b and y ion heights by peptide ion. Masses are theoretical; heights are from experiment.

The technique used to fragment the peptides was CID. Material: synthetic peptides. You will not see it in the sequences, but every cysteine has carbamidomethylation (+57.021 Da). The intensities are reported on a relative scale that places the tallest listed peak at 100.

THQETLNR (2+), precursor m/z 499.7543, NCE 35
mz[760.395] = 100 <y6>, mz[239.114] = 50 <b2>, mz[449.230] = 27 <y7 2+>, mz[632.336] = 27 <y5>, mz[367.172] = 12 <b3>,
mz[402.246] = 6 <y3>, mz[175.119] = 3 <y1>, mz[289.162] = 3 <y2>, mz[412.698] = 3 <b7 2+>, mz[597.263] = 3 <b5>,
mz[824.390] = 3 <b7>, mz[355.677] = 2 <b6 2+>, mz[503.294] = 2 <y4>, mz[710.347] = 2 <b6>, mz[380.701] = 1 <y6 2+>

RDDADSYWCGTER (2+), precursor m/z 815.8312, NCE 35
mz[1058.436] = 100 <y8>, mz[573.226] = 74 <b5>, mz[1244.500] = 31 <y10>, mz[387.162] = 27 <b3>, mz[1456.543] = 13 <b12>,
mz[1009.401] = 8 <b8>, mz[1359.527] = 8 <y11>, mz[272.135] = 6 <b2>, mz[808.341] = 6 <y6>, mz[1169.432] = 6 <b9>,
mz[1226.453] = 6 <b10>, mz[1474.554] = 6 <y12>, mz[458.199] = 5 <b4>, mz[971.404] = 5 <y7>, mz[462.231] = 4 <y4>,
mz[613.730] = 4 <b10 2+>, mz[660.258] = 4 <b6>, mz[1173.463] = 4 <y9>, mz[622.261] = 3 <y5>, mz[405.209] = 2 <y3>,
mz[412.164] = 2 <b7 2+>, mz[728.775] = 2 <b12 2+>, mz[1327.501] = 2 <b11>, mz[304.162] = 1 <y2>, mz[330.633] = 1 <b6 2+>,
mz[486.206] = 1 <y7 2+>, mz[737.781] = 1 <y12 2+>, mz[823.322] = 1 <b7>

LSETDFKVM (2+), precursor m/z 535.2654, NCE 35
mz[869.407] = 100 <y7>, mz[740.365] = 95 <y6>, mz[920.472] = 95 <b8>, mz[460.740] = 70 <b8 2+>, mz[478.723] = 60 <y8 2+>,
mz[524.290] = 60 <y4>, mz[639.317] = 60 <y5>, mz[821.404] = 50 <b7>, mz[201.123] = 45 <b2>, mz[377.222] = 40 <y3>,
mz[956.439] = 40 <y8>, mz[249.127] = 35 <y2>, mz[435.207] = 30 <y7 2+>, mz[431.214] = 25 <b4>, mz[693.309] = 25 <b6>,
mz[546.241] = 20 <b5>, mz[330.166] = 15 <b3>, mz[370.686] = 15 <y6 2+>, mz[262.649] = 10 <y4 2+>, mz[411.206] = 10 <b7 2+>

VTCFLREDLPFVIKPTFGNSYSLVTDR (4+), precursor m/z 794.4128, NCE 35
mz[681.030] = 100 <y18 3+>, mz[690.378] = 100 <y6>, mz[1021.477] = 74 <b8>, mz[774.737] = 58 <b20 3+>, mz[889.810] = 58 <y23 3+>,
mz[490.262] = 54 <y4>, mz[1134.561] = 52 <b9>, mz[739.379] = 37 <b12 2+>, mz[858.102] = 37 <b22 3+>, mz[852.115] = 35 <y22 3+>,
mz[1135.097] = 32 <y20 2+>, mz[972.515] = 31 <y17 2+>, mz[853.441] = 30 <y7>, mz[603.346] = 25 <y5>, mz[1161.601] = 25 <b20 2+>,
mz[928.819] = 24 <b24 3+>, mz[962.502] = 24 <b25 3+>, mz[849.446] = 22 <y15 2+>, mz[1277.669] = 22 <y22 2+>, mz[745.726] = 20 <b19 3+>,
mz[777.408] = 20 <b6>, mz[391.194] = 19 <y3>, mz[567.784] = 17 <b9 2+>, mz[859.969] = 16 <b14 2+>, mz[728.857] = 15 <y13 2+>,
mz[898.981] = 15 <y16 2+>, mz[829.091] = 14 <b21 3+>, mz[992.176] = 14 <y25 3+>, mz[1061.064] = 13 <b18 2+>, mz[1000.844] = 11 <b26 3+>,
mz[1118.085] = 11 <b19 2+>, mz[616.311] = 10 <b10 2+>, mz[895.796] = 9 <b23 3+>, mz[639.682] = 8 <b16 3+>, mz[707.712] = 8 <b18 3+>,
mz[718.725] = 8 <y19 3+>, mz[940.473] = 8 <y8>, mz[959.019] = 7 <b16 2+>, mz[1032.553] = 7 <b17 2+>, mz[1077.583] = 7 <y19 2+>,
mz[1243.133] = 7 <b21 2+>, mz[427.224] = 6 <y7 2+>, mz[511.242] = 6 <b8 2+>, mz[938.832] = 6 <y24 3+>, mz[1025.858] = 6 <y26 3+>,
mz[470.740] = 5 <y8 2+>, mz[605.999] = 5 <b15 3+>, mz[688.704] = 5 <b17 3+>, mz[908.495] = 5 <b15 2+>, mz[1054.516] = 5 <y9>,
mz[1343.191] = 5 <b23 2+>, mz[527.762] = 4 <y9 2+>, mz[680.331] = 4 <y12 2+>, mz[290.146] = 3 <y2>, mz[345.693] = 3 <y6 2+>,
mz[453.729] = 3 <b7 2+>, mz[556.273] = 3 <y10 2+>, mz[566.633] = 3 <y15 3+>, mz[573.648] = 3 <b14 3+>, mz[621.307] = 3 <b5>,
mz[629.807] = 3 <y11 2+>, mz[648.679] = 3 <y17 3+>, mz[689.845] = 3 <b11 2+>, mz[1590.835] = 3 <b13>, mz[245.635] = 2 <y4 2+>,
mz[599.656] = 2 <y16 3+>, mz[906.450] = 2 <b7>, mz[1111.538] = 2 <y10>, mz[1378.682] = 2 <b11>, mz[1477.751] = 2 <b12>,
mz[389.207] = 1 <b6 2+>, mz[508.222] = 1 <b4>, mz[528.939] = 1 <y14 3+>, mz[1199.618] = 1 <y21 2+>

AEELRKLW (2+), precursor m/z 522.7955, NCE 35
mz[420.751] = 100 <b7 2+>, mz[422.756] = 56 <y6 2+>, mz[727.410] = 42 <b6>, mz[840.494] = 42 <b7>, mz[205.097] = 36 <y1>,
mz[844.504] = 24 <y6>, mz[318.181] = 20 <y2>, mz[487.277] = 20 <y7 2+>, mz[201.087] = 15 <b2>, mz[715.461] = 15 <y5>,
mz[358.234] = 11 <y5 2+>, mz[602.377] = 11 <y4>, mz[364.208] = 7 <b6 2+>, mz[446.276] = 7 <y3>, mz[599.315] = 7 <b5>,
mz[330.130] = 5 <b3>, mz[443.214] = 5 <b4>

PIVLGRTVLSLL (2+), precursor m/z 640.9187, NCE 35
mz[518.829] = 100 <b10 2+>, mz[949.619] = 95 <b9>, mz[836.535] = 62 <b8>, mz[858.541] = 59 <y8>, mz[1070.693] = 51 <y10>,
mz[1036.651] = 49 <b10>, mz[971.625] = 35 <y9>, mz[575.371] = 32 <b11 2+>, mz[475.313] = 30 <b9 2+>, mz[310.213] = 24 <b3>,
mz[544.370] = 22 <y5>, mz[423.297] = 19 <b4>, mz[445.302] = 19 <y4>, mz[211.144] = 16 <b2>, mz[245.186] = 14 <y2>,
mz[332.218] = 11 <y3>, mz[737.467] = 11 <b7>, mz[418.771] = 8 <b8 2+>, mz[801.519] = 8 <y7>, mz[1149.735] = 8 <b11>,
mz[369.237] = 5 <b7 2+>, mz[486.316] = 5 <y9 2+>, mz[535.850] = 5 <y10 2+>, mz[592.392] = 5 <y11 2+>, mz[401.263] = 3 <y7 2+>,
mz[480.318] = 3 <b5>

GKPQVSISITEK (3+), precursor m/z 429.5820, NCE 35
mz[577.319] = 100 <y5>, mz[299.171] = 43 <b6 2+>, mz[690.403] = 43 <y6>, mz[551.311] = 41 <y10 2+>, mz[389.221] = 33 <y7 2+>,
mz[377.203] = 32 <y3>, mz[411.235] = 31 <b4>, mz[355.713] = 29 <b7 2+>, mz[510.303] = 28 <b5>, mz[490.287] = 27 <y4>,
mz[777.435] = 23 <y7>, mz[289.163] = 21 <y5 2+>, mz[345.705] = 21 <y6 2+>, mz[399.229] = 21 <b8 2+>, mz[186.124] = 20 <b2>,
mz[597.336] = 17 <b6>, mz[710.420] = 16 <b7>, mz[255.655] = 13 <b5 2+>, mz[455.771] = 7 <b9 2+>, mz[276.155] = 6 <y2>,
mz[438.755] = 4 <y8 2+>, mz[506.295] = 4 <b10 2+>, mz[245.647] = 3 <y4 2+>, mz[283.176] = 2 <b3>, mz[570.817] = 2 <b11 2+>,
mz[797.452] = 2 <b8>, mz[147.113] = 1 <y1>, mz[206.121] = 1 <b4 2+>

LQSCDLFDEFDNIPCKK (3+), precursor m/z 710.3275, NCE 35
mz[944.416] = 100 <y15 2+>, mz[900.900] = 9 <y14 2+>, mz[242.150] = 6 <b2>, mz[532.291] = 4 <y4>, mz[763.371] = 3 <y12 2+>,
mz[820.885] = 3 <y13 2+>, mz[575.782] = 2 <y9 2+>, mz[380.213] = 1 <y6 2+>, mz[633.295] = 1 <y10 2+>, mz[759.418] = 1 <y6>,
mz[1008.445] = 1 <y16 2+>